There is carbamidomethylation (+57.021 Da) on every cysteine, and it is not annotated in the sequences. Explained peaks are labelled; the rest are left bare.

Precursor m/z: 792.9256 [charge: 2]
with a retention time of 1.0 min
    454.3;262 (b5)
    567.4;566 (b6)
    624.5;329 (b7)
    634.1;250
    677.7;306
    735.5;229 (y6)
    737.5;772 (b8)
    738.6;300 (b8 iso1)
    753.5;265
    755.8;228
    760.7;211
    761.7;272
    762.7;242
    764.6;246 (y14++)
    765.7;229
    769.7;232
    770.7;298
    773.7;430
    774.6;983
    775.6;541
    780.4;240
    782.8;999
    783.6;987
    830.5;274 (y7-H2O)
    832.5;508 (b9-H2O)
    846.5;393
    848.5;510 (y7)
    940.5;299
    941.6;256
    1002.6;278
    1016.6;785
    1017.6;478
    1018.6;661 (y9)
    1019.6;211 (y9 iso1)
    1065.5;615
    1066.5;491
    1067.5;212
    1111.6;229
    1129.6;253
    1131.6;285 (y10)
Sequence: GGTTHLGLP(ox)VFNTVR (35%)

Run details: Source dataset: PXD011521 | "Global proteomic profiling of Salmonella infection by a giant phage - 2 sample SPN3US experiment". Digestion of the proteins employed trypsin. Measurements were performed with LTQ Orbitrap Velos as the instrument. Fragments were measured at unit resolution, so match them within 0.5 m/z.